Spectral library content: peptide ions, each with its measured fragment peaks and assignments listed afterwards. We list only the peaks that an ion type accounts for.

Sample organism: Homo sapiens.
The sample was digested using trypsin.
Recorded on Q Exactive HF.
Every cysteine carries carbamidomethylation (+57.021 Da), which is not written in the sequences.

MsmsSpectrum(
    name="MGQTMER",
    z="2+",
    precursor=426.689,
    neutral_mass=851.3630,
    Mz=np.array([112.087, 158.093, 161.074, 175.119, 189.069, 287.135, 289.133, 304.161, 323.653, 435.202, 536.250, 647.286, 664.308, 703.323, 704.307, 721.331]),
    relInt=np.array([104, 215, 78, 1000, 106, 160, 234, 148, 114, 160, 434, 108, 178, 80, 171, 997]),
    assignment=["immonium R-NH3", "y1-NH3", "a2", "y1", "b2", "y2-NH3", "a3", "y2", "y5-H2O^2", "y3", "y4", "y5-NH3", "y5", "y6-H2O", "y6-NH3", "y6"]
)
Posterior probability: 0.99

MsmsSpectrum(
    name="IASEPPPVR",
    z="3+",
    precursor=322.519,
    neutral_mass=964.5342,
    Mz=np.array([112.087, 157.109, 157.134, 158.093, 175.119, 186.125, 347.698, 391.214, 426.733, 694.389, 781.419]),
    relInt=np.array([76, 46, 127, 171, 1000, 36, 138, 126, 40, 178, 95]),
    assignment=["immonium R-NH3", "y1-H2O", "a2", "y1-NH3", "y1", "y3^2", "y6^2", "y7^2", "y8^2", "y6", "y7"]
)
Posterior probability: 0.99